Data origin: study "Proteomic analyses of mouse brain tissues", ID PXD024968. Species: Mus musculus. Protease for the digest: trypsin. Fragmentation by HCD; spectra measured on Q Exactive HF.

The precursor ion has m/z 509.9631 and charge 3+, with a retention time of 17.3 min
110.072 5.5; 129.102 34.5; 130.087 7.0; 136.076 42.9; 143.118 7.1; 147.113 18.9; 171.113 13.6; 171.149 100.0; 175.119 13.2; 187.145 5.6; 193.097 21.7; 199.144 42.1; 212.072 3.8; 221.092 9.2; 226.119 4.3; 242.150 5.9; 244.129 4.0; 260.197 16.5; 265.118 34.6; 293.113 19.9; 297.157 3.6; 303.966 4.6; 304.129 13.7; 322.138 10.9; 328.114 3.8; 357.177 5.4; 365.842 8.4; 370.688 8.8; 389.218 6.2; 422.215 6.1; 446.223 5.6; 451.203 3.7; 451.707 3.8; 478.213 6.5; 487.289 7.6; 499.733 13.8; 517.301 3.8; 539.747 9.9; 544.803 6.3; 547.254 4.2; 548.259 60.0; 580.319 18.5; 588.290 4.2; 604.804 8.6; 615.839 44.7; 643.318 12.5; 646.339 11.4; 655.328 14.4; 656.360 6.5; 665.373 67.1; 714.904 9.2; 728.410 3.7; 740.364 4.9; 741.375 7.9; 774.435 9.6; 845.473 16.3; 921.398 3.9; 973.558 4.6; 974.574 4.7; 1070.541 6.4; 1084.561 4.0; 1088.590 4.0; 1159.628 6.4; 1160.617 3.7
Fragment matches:
  147.113 y1+
  260.197 y2+
  517.301 y4+
  646.339 y5+
  774.435 y6+
  845.473 y7+
  973.558 y8+
  487.289 y8++
  1088.590 y9+
  544.803 y9++
  1159.628 y10+
  580.319 y10++
  615.839 y11++
  665.373 y12++
  714.904 y13++
  199.144 b2+
  129.102 y1-H2O+
  130.087 y1-NH3+
  656.360 y12-H2O++
  171.149 a2+
  143.118 int VA-CO
  171.113 int VA
  242.150 int VAA
  244.129 int DK
  357.177 int VAAD
Best match: VVVAADKAKEQELK
Estimated confidence: 0.99
Modified residues: none
Molecular formula: C67H118N18O22
Calculated monoisotopic mass: 1526.8668 Da
Matched intensity: 53%
Backbone bonds with an ion: 12 of 13
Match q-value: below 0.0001
Observed mass: 1526.867 Da
Residues the ladder does not order: Q11-E12